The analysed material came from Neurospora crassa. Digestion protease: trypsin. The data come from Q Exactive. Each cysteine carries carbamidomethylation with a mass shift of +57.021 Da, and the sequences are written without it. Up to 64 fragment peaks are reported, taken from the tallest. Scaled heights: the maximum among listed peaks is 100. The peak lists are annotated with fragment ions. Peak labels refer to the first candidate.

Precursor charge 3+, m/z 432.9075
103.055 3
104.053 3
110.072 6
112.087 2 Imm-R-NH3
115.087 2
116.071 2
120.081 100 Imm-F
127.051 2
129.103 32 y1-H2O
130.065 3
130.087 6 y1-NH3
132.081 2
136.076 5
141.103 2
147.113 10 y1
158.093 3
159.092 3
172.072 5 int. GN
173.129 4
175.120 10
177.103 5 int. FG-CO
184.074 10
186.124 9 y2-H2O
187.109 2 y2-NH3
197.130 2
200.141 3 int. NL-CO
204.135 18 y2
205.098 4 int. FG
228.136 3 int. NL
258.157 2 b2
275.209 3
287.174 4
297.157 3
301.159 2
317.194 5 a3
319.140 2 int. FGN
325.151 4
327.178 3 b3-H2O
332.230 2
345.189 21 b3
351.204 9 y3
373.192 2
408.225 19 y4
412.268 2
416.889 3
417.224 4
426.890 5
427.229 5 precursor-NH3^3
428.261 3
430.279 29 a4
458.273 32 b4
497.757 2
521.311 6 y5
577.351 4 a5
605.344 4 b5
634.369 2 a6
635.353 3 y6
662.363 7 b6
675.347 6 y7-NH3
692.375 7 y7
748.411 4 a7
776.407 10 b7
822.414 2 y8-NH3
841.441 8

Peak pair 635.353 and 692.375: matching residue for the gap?
A gap of 57.022 fits glycine (G), residue mass 57.021.

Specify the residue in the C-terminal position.
K, lysine.

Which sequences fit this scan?
RTSIFGNLGFGK
Certainty: secure
Alternative assignments: nothing close

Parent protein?
PH domain-containing protein (NCU00935, Q7SFB2), residues 292 to 303.

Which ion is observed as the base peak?
You are looking at Imm-F at m/z 120.081, which corresponds to the immonium ion of phenylalanine.

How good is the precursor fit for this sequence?
We calculate m/z 432.9068, so the error is +1.6 ppm.

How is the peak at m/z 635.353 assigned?
m/z 635.353 represents y6, namely the last 6 residues (NLGFGK), charge 1+.